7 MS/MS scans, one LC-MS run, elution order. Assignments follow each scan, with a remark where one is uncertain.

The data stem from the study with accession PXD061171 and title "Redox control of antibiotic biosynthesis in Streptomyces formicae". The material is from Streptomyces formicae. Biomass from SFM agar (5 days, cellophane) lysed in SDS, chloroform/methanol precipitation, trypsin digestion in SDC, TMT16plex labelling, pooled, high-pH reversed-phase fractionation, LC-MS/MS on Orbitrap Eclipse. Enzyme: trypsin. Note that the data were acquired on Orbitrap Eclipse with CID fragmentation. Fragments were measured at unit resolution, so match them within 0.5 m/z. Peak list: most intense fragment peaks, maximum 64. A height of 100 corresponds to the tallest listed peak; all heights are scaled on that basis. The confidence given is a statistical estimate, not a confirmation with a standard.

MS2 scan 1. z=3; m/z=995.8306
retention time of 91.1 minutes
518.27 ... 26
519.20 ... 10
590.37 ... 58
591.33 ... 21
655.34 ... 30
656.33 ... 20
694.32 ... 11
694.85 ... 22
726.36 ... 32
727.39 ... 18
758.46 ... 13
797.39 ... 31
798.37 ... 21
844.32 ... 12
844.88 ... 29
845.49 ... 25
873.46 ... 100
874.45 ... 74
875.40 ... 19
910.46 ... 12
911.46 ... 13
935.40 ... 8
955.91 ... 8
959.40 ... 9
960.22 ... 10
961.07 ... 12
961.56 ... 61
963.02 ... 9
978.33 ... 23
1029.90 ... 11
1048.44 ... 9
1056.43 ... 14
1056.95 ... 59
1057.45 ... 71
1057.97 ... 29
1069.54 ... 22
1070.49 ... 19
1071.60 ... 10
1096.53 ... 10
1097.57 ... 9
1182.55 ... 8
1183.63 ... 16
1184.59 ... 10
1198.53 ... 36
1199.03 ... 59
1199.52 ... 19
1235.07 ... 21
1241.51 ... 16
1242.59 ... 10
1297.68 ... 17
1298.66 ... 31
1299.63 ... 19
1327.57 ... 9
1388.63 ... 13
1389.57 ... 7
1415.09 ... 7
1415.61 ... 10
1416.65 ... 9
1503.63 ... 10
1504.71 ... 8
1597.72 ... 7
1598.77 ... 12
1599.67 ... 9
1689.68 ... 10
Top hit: [+304.2071]-GLDPADPVLDGQDFGSWLAAHGQ[+0.9840]SAR (0.65)
Observed mass: 2984.470 Da
Peak annotations:
518.27 ... 26 "?"
519.20 ... 10 "y5"
590.37 ... 58 "b3"
591.33 ... 21 "b3 isotope"
655.34 ... 30 "?"
656.33 ... 20 "y6"
694.32 ... 11 "?"
694.85 ... 22 "y13++"
726.36 ... 32 "?"
727.39 ... 18 "y7"
758.46 ... 13 "b5"
797.39 ... 31 "?"
798.37 ... 21 "y8"
844.32 ... 12 "?"
844.88 ... 29 "y16++"
845.49 ... 25 "?"
873.46 ... 100 "b6"
874.45 ... 74 "?"
875.40 ... 19 "?"
910.46 ... 12 "?"
911.46 ... 13 "y9"
935.40 ... 8 "?"
955.91 ... 8 "?"
959.40 ... 9 "y18++"
960.22 ... 10 "?"
961.07 ... 12 "?"
961.56 ... 61 "?"
963.02 ... 9 "?"
978.33 ... 23 "?"
1029.90 ... 11 "?"
1048.44 ... 9 "?"
1056.43 ... 14 "?"
1056.95 ... 59 "?"
1057.45 ... 71 "y20++"
1057.97 ... 29 "?"
1069.54 ... 22 "b8"
1070.49 ... 19 "?"
1071.60 ... 10 "?"
1096.53 ... 10 "?"
1097.57 ... 9 "y10"
1182.55 ... 8 "b9"
1183.63 ... 16 "?"
1184.59 ... 10 "y11"
1198.53 ... 36 "?"
1199.03 ... 59 "y23++"
1199.52 ... 19 "?"
1235.07 ... 21 "?"
1241.51 ... 16 "y12"
1242.59 ... 10 "y12 isotope"
1297.68 ... 17 "b10"
1298.66 ... 31 "?"
1299.63 ... 19 "?"
1327.57 ... 9 "b23++"
1388.63 ... 13 "y13"
1389.57 ... 7 "y13 isotope"
1415.09 ... 7 "?"
1415.61 ... 10 "?"
1416.65 ... 9 "?"
1503.63 ... 10 "y14"
1504.71 ... 8 "y14 isotope"
1597.72 ... 7 "b13"
1598.77 ... 12 "?"
1599.67 ... 9 "?"
1689.68 ... 10 "?"

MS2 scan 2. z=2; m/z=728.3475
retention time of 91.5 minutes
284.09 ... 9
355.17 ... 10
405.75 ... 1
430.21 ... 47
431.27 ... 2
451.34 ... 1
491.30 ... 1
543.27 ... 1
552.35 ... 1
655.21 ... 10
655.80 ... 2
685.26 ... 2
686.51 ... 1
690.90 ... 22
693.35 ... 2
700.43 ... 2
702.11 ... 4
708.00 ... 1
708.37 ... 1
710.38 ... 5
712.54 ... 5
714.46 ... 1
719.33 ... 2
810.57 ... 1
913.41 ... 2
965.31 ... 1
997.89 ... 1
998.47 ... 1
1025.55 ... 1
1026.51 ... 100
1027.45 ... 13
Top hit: [+304.2071]-WC[+57.0215]FDIPGEAG (0.75)
Observed mass: 1454.680 Da
Peak annotations:
284.09 ... 9 "?"
355.17 ... 10 "?"
405.75 ... 1 "?"
430.21 ... 47 "y5"
431.27 ... 2 "y5 isotope"
451.34 ... 1 "?"
491.30 ... 1 "b1"
543.27 ... 1 "?"
552.35 ... 1 "?"
655.21 ... 10 "?"
655.80 ... 2 "?"
685.26 ... 2 "?"
686.51 ... 1 "?"
690.90 ... 22 "?"
693.35 ... 2 "?"
700.43 ... 2 "?"
702.11 ... 4 "?"
708.00 ... 1 "?"
708.37 ... 1 "?"
710.38 ... 5 "?"
712.54 ... 5 "?"
714.46 ... 1 "?"
719.33 ... 2 "precursor-H2O++"
810.57 ... 1 "?"
913.41 ... 2 "b4"
965.31 ... 1 "?"
997.89 ... 1 "?"
998.47 ... 1 "?"
1025.55 ... 1 "?"
1026.51 ... 100 "b5"
1027.45 ... 13 "b5 isotope"

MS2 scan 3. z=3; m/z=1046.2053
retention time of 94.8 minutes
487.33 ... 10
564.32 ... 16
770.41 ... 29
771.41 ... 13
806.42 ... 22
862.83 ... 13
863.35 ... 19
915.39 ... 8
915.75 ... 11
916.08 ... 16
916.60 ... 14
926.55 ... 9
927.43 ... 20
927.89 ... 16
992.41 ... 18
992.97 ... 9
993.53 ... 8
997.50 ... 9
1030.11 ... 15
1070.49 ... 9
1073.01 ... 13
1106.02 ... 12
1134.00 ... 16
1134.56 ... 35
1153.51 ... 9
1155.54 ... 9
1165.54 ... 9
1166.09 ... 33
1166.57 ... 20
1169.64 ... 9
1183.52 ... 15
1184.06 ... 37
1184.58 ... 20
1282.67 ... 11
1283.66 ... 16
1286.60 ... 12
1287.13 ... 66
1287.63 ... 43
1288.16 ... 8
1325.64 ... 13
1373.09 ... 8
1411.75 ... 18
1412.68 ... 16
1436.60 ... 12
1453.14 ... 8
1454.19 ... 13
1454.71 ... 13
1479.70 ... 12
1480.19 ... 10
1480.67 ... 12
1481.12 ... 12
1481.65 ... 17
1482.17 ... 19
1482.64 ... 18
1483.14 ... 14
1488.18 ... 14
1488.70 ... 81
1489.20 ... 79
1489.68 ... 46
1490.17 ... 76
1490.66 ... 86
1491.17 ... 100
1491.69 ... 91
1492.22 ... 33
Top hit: [+304.2071]-GSDLEWYQ[+0.9840]GIRDELTAAGVPGELAQR (0.80) or [+304.2071]-GSDLEWYQGIRDELTAAGVPGELAQR with an M+1 precursor (0.10)
Either deamidation, or the instrument picked a heavier isotope.
Protein: NAD-specific glutamate dehydrogenase, large form (KY5_3163c, A0A291Q8Z4) | Observed mass: 3135.594 Da
Peak annotations for the first candidate:
487.33 ... 10 "y4"
564.32 ... 16 "b3"
770.41 ... 29 "y7"
771.41 ... 13 "y7 isotope"
806.42 ... 22 "b5"
862.83 ... 13 "?"
863.35 ... 19 "b12++"
915.39 ... 8 "?"
915.75 ... 11 "?"
916.08 ... 16 "?"
916.60 ... 14 "?"
926.55 ... 9 "y9"
927.43 ... 20 "?"
927.89 ... 16 "b13++"
992.41 ... 18 "b6"
992.97 ... 9 "?"
993.53 ... 8 "?"
997.50 ... 9 "y10"
1030.11 ... 15 "?"
1070.49 ... 9 "b16++"
1073.01 ... 13 "y20++"
1106.02 ... 12 "b17++"
1134.00 ... 16 "?"
1134.56 ... 35 "b18++"
1153.51 ... 9 "?"
1155.54 ... 9 "b7"
1165.54 ... 9 "?"
1166.09 ... 33 "y21++"
1166.57 ... 20 "?"
1169.64 ... 9 "y12"
1183.52 ... 15 "?"
1184.06 ... 37 "b19++"
1184.58 ... 20 "?"
1282.67 ... 11 "y13"
1283.66 ... 16 "?"
1286.60 ... 12 "?"
1287.13 ... 66 "y23++"
1287.63 ... 43 "?"
1288.16 ... 8 "?"
1325.64 ... 13 "b22++"
1373.09 ... 8 "?"
1411.75 ... 18 "y14"
1412.68 ... 16 "y14 isotope"
1436.60 ... 12 "?"
1453.14 ... 8 "?"
1454.19 ... 13 "?"
1454.71 ... 13 "b10"
1479.70 ... 12 "?"
1480.19 ... 10 "?"
1480.67 ... 12 "?"
1481.12 ... 12 "?"
1481.65 ... 17 "b25++"
1482.17 ... 19 "?"
1482.64 ... 18 "?"
1483.14 ... 14 "?"
1488.18 ... 14 "?"
1488.70 ... 81 "?"
1489.20 ... 79 "?"
1489.68 ... 46 "?"
1490.17 ... 76 "?"
1490.66 ... 86 "?"
1491.17 ... 100 "?"
1491.69 ... 91 "?"
1492.22 ... 33 "?"

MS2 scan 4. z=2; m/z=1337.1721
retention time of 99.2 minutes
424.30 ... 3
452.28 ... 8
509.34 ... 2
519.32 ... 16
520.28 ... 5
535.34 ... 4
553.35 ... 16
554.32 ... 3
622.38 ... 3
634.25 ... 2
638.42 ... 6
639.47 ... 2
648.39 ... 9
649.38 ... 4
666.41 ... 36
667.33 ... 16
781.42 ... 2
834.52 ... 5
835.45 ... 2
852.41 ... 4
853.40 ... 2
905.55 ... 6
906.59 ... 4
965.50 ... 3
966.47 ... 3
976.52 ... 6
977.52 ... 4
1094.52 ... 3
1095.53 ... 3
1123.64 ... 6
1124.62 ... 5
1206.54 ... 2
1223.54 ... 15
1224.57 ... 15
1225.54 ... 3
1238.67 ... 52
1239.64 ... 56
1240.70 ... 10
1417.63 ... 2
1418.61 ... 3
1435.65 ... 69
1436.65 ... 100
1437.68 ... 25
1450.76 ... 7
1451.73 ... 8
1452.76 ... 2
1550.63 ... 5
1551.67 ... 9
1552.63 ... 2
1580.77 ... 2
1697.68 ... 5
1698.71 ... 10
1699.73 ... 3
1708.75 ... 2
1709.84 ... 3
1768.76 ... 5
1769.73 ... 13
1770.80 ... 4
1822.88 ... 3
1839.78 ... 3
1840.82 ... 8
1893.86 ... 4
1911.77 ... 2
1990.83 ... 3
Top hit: [+304.2071]-FTIPAAAFDPDEELAFDGSSIR (0.99)
Modified residues: a TMTpro tag on the N-terminus | Bond coverage: 15 of 21 | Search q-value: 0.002 | Protein: Glutamine synthetase (KY5_2186, A0A291Q6Z0) | Observed mass: 2672.330 Da | Peptide ends: one end was not made by the enzyme
Peak annotations:
424.30 ... 3 "a1"
452.28 ... 8 "b1"
509.34 ... 2 "?"
519.32 ... 16 "y5"
520.28 ... 5 "y5 isotope"
535.34 ... 4 "b2-H2O"
553.35 ... 16 "b2"
554.32 ... 3 "b2 isotope"
622.38 ... 3 "?"
634.25 ... 2 "y6"
638.42 ... 6 "a3"
639.47 ... 2 "?"
648.39 ... 9 "b3-H2O"
649.38 ... 4 "?"
666.41 ... 36 "b3"
667.33 ... 16 "b3 isotope"
781.42 ... 2 "y7"
834.52 ... 5 "b5"
835.45 ... 2 "?"
852.41 ... 4 "y8"
853.40 ... 2 "y8 isotope"
905.55 ... 6 "b6"
906.59 ... 4 "b6 isotope"
965.50 ... 3 "y9"
966.47 ... 3 "?"
976.52 ... 6 "b7"
977.52 ... 4 "b7 isotope"
1094.52 ... 3 "y10"
1095.53 ... 3 "?"
1123.64 ... 6 "b8"
1124.62 ... 5 "b8 isotope"
1206.54 ... 2 "y11-NH3"
1223.54 ... 15 "y11"
1224.57 ... 15 "?"
1225.54 ... 3 "?"
1238.67 ... 52 "b9"
1239.64 ... 56 "?"
1240.70 ... 10 "?"
1417.63 ... 2 "y13-H2O"
1418.61 ... 3 "y13-NH3"
1435.65 ... 69 "y13"
1436.65 ... 100 "?"
1437.68 ... 25 "?"
1450.76 ... 7 "b11"
1451.73 ... 8 "?"
1452.76 ... 2 "?"
1550.63 ... 5 "y14"
1551.67 ... 9 "?"
1552.63 ... 2 "?"
1580.77 ... 2 "?"
1697.68 ... 5 "y15"
1698.71 ... 10 "?"
1699.73 ... 3 "?"
1708.75 ... 2 "b13"
1709.84 ... 3 "?"
1768.76 ... 5 "y16"
1769.73 ... 13 "?"
1770.80 ... 4 "?"
1822.88 ... 3 "y17-NH3"
1839.78 ... 3 "y17"
1840.82 ... 8 "?"
1893.86 ... 4 "y18-NH3"
1911.77 ... 2 "?"
1990.83 ... 3 "y19-NH3"

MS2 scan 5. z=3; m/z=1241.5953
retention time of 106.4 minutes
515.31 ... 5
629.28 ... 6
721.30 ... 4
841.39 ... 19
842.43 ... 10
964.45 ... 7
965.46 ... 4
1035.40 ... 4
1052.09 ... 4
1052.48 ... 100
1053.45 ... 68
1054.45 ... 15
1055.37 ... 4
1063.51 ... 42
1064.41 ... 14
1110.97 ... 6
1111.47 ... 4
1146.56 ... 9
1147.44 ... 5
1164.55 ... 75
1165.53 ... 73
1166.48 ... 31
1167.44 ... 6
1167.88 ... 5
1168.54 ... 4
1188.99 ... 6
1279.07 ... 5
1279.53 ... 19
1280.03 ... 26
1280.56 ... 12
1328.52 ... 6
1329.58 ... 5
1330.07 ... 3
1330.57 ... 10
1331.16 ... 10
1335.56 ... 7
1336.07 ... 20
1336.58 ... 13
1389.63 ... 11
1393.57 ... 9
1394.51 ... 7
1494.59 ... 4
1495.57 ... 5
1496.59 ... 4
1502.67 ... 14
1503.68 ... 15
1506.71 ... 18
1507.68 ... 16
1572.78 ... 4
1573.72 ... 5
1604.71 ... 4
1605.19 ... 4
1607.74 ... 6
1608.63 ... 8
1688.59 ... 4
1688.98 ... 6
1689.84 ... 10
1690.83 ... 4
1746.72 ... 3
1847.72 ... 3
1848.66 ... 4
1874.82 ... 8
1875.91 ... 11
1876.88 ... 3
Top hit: [+304.2071]-TDAEGGEVTPGAIWSVFQDEYLPNPDNPWGR with an M+1 precursor (0.75) or [+304.2071]-TDAEGGEVTPGAIWSVFQDEYLPN[+0.9840]PDNPWGR (0.15) or [+304.2071]-TDAEGGEVTPGAIWSVFQ[+0.9840]DEYLPNPDNPWGR (0.05)
Either deamidation, or the instrument picked a heavier isotope.
Protein: 2-isopropylmalate synthase (leuA, A0A291Q7F8) | Observed mass: 3721.764 Da (M+1 peak)
Peak annotations for the first candidate:
515.31 ... 5 "y4"
629.28 ... 6 "y5"
721.30 ... 4 "b4"
841.39 ... 19 "y7"
842.43 ... 10 "y7 isotope"
964.45 ... 7 "b7"
965.46 ... 4 "b7 isotope"
1035.40 ... 4 "y9-NH3"
1052.09 ... 4 "?"
1052.48 ... 100 "y9"
1053.45 ... 68 "y9 isotope"
1054.45 ... 15 "?"
1055.37 ... 4 "?"
1063.51 ... 42 "b8"
1064.41 ... 14 "b8 isotope"
1110.97 ... 6 "y18++"
1111.47 ... 4 "?"
1146.56 ... 9 "b9-H2O"
1147.44 ... 5 "b9-H2O isotope"
1164.55 ... 75 "b9"
1165.53 ... 73 "y10"
1166.48 ... 31 "y10 isotope"
1167.44 ... 6 "?"
1167.88 ... 5 "?"
1168.54 ... 4 "?"
1188.99 ... 6 "?"
1279.07 ... 5 "b21++"
1279.53 ... 19 "?"
1280.03 ... 26 "y22++"
1280.56 ... 12 "?"
1328.52 ... 6 "y11"
1329.58 ... 5 "y11 isotope"
1330.07 ... 3 "?"
1330.57 ... 10 "y23++"
1331.16 ... 10 "?"
1335.56 ... 7 "?"
1336.07 ... 20 "b22++"
1336.58 ... 13 "?"
1389.63 ... 11 "b12"
1393.57 ... 9 "?"
1394.51 ... 7 "?"
1494.59 ... 4 "?"
1495.57 ... 5 "?"
1496.59 ... 4 "?"
1502.67 ... 14 "b13"
1503.68 ... 15 "b13 isotope"
1506.71 ... 18 "?"
1507.68 ... 16 "?"
1572.78 ... 4 "y13"
1573.72 ... 5 "y13 isotope"
1604.71 ... 4 "?"
1605.19 ... 4 "?"
1607.74 ... 6 "?"
1608.63 ... 8 "?"
1688.59 ... 4 "?"
1688.98 ... 6 "b14"
1689.84 ... 10 "?"
1690.83 ... 4 "?"
1746.72 ... 3 "?"
1847.72 ... 3 "y15"
1848.66 ... 4 "y15 isotope"
1874.82 ... 8 "b16"
1875.91 ... 11 "?"
1876.88 ... 3 "?"

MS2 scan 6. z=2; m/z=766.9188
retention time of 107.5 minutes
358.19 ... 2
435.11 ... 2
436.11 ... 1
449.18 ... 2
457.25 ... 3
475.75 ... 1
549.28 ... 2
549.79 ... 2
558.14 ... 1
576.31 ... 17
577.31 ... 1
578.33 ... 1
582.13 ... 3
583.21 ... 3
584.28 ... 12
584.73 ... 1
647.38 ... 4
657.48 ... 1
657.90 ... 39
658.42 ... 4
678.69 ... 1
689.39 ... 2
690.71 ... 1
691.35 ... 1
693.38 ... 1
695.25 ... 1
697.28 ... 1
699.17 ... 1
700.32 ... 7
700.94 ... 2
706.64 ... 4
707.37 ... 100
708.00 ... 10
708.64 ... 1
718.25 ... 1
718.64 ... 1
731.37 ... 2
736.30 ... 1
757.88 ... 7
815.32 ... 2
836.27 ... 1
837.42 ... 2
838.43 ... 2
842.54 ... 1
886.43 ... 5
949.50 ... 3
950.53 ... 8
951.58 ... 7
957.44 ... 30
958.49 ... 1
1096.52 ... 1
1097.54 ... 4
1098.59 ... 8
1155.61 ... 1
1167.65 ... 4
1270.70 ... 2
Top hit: [+304.2071]-DFTFAAPLFVT (0.85)
Modified residues: a TMTpro tag on the N-terminus | Bond coverage: 3 of 10 | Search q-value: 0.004 | Protein: DNA-directed RNA polymerase subunit beta (rpoB, A0A291QE99) | Observed mass: 1531.823 Da | Peptide ends: one end was not made by the enzyme
Peak annotations:
358.19 ... 2 "?"
435.11 ... 2 "?"
436.11 ... 1 "?"
449.18 ... 2 "?"
457.25 ... 3 "?"
475.75 ... 1 "?"
549.28 ... 2 "b2-H2O"
549.79 ... 2 "?"
558.14 ... 1 "?"
576.31 ... 17 "y5"
577.31 ... 1 "y5 isotope"
578.33 ... 1 "?"
582.13 ... 3 "?"
583.21 ... 3 "?"
584.28 ... 12 "?"
584.73 ... 1 "?"
647.38 ... 4 "y6"
657.48 ... 1 "?"
657.90 ... 39 "?"
658.42 ... 4 "?"
678.69 ... 1 "?"
689.39 ... 2 "?"
690.71 ... 1 "?"
691.35 ... 1 "?"
693.38 ... 1 "?"
695.25 ... 1 "?"
697.28 ... 1 "?"
699.17 ... 1 "?"
700.32 ... 7 "y7-H2O"
700.94 ... 2 "?"
706.64 ... 4 "?"
707.37 ... 100 "?"
708.00 ... 10 "?"
708.64 ... 1 "?"
718.25 ... 1 "?"
718.64 ... 1 "?"
731.37 ... 2 "?"
736.30 ... 1 "?"
757.88 ... 7 "precursor-H2O++"
815.32 ... 2 "?"
836.27 ... 1 "?"
837.42 ... 2 "?"
838.43 ... 2 "?"
842.54 ... 1 "?"
886.43 ... 5 "b5"
949.50 ... 3 "?"
950.53 ... 8 "?"
951.58 ... 7 "?"
957.44 ... 30 "b6"
958.49 ... 1 "b6 isotope"
1096.52 ... 1 "?"
1097.54 ... 4 "?"
1098.59 ... 8 "?"
1155.61 ... 1 "?"
1167.65 ... 4 "b8"
1270.70 ... 2 "?"

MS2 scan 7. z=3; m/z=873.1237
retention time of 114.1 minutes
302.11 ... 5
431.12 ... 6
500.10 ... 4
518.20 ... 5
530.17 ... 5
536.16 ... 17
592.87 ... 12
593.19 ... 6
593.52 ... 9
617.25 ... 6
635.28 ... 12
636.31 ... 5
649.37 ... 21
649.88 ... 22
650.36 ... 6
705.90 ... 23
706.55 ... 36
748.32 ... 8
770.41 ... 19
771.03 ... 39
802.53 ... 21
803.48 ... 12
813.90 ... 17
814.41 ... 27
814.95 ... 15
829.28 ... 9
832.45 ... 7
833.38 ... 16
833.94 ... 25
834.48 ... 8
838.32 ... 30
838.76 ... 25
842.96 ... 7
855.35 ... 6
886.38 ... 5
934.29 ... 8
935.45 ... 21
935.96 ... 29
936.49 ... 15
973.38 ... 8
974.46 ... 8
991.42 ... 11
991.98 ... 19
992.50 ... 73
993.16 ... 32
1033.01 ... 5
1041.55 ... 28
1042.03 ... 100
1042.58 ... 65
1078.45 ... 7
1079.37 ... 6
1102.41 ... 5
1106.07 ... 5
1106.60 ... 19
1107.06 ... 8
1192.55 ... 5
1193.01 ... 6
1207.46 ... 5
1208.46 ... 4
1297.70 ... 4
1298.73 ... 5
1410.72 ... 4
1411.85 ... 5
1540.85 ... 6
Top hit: [+304.2071]-VADVLPVDALLESGWLVEDGES (0.90)
Modified residues: a TMTpro tag on the N-terminus | Bond coverage: 11 of 21 | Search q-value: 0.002 | Protein: Uncharacterized protein (KY5_4364, A0A291QCN0) | Observed mass: 2616.349 Da | Peptide ends: one end was not made by the enzyme
Peak annotations:
302.11 ... 5 "?"
431.12 ... 6 "?"
500.10 ... 4 "?"
518.20 ... 5 "y5-H2O"
530.17 ... 5 "?"
536.16 ... 17 "y5"
592.87 ... 12 "b9++"
593.19 ... 6 "?"
593.52 ... 9 "?"
617.25 ... 6 "y6-H2O"
635.28 ... 12 "y6"
636.31 ... 5 "y6 isotope"
649.37 ... 21 "b10++"
649.88 ... 22 "?"
650.36 ... 6 "?"
705.90 ... 23 "b11++"
706.55 ... 36 "?"
748.32 ... 8 "y7"
770.41 ... 19 "b12++"
771.03 ... 39 "?"
802.53 ... 21 "b5"
803.48 ... 12 "b5 isotope"
813.90 ... 17 "?"
814.41 ... 27 "b13++"
814.95 ... 15 "?"
829.28 ... 9 "?"
832.45 ... 7 "?"
833.38 ... 16 "b14-H2O++"
833.94 ... 25 "?"
834.48 ... 8 "?"
838.32 ... 30 "?"
838.76 ... 25 "?"
842.96 ... 7 "?"
855.35 ... 6 "?"
886.38 ... 5 "?"
934.29 ... 8 "y8"
935.45 ... 21 "?"
935.96 ... 29 "b15++"
936.49 ... 15 "?"
973.38 ... 8 "y9-H2O"
974.46 ... 8 "?"
991.42 ... 11 "y9"
991.98 ... 19 "?"
992.50 ... 73 "b16++"
993.16 ... 32 "?"
1033.01 ... 5 "?"
1041.55 ... 28 "?"
1042.03 ... 100 "b17++"
1042.58 ... 65 "?"
1078.45 ... 7 "y10"
1079.37 ... 6 "?"
1102.41 ... 5 "?"
1106.07 ... 5 "?"
1106.60 ... 19 "b18++"
1107.06 ... 8 "?"
1192.55 ... 5 "?"
1193.01 ... 6 "?"
1207.46 ... 5 "y11"
1208.46 ... 4 "y11 isotope"
1297.70 ... 4 "b10"
1298.73 ... 5 "?"
1410.72 ... 4 "b11"
1411.85 ... 5 "?"
1540.85 ... 6 "?"